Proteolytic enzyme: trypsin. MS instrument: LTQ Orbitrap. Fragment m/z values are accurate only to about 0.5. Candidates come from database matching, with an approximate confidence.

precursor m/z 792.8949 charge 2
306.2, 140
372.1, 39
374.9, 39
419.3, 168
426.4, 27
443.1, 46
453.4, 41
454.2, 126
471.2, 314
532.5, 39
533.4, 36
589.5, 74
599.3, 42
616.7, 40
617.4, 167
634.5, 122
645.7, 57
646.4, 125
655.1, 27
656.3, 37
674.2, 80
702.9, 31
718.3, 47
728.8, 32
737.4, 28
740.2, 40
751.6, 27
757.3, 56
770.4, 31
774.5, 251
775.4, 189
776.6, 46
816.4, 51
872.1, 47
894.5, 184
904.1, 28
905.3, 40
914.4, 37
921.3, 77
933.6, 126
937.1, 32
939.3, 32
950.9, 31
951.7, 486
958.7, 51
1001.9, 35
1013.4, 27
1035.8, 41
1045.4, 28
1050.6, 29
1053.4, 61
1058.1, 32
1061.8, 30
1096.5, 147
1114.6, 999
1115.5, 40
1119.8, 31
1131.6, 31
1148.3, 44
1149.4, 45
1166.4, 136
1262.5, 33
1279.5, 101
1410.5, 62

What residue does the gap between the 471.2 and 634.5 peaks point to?
Between the peaks lies a gap of 163.3, matching tyrosine (Y), for which the residue mass is 163.1.

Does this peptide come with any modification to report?
No, nothing to report.

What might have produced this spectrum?
GAENVYGTFNILMR
Estimated confidence: secure, 99%

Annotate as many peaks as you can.
1114.6	y(9)
951.7	y(8)
471.2	b(5)
774.5	b(8)-18
894.5	y(7)
419.3	y(3)
617.4	b(6)-17
1096.5	y(9)-18
306.2	y(2)
1166.4	b(11)
933.6	y(8)-18
454.2	b(5)-17
646.4	y(5)
634.5	b(6)
1279.5	b(12)
674.2	b(7)-17
921.3	b(9)-18
1053.4	b(10)
443.1	a(5)
1149.4	b(11)-17
1115.5	y(9) isotope
372.1	b(4)
532.5	y(4)
1262.5	b(12)-17
939.3	b(9)

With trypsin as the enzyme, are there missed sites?
No.

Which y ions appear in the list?
y2, y3, y4, y5, y7, y8 and y9.

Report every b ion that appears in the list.
b4, b5, b6, b9, b10, b11 and b12.

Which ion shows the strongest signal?
m/z 1114.6: y(9), the last 9 residues (YGTFNILMR), charge 1+.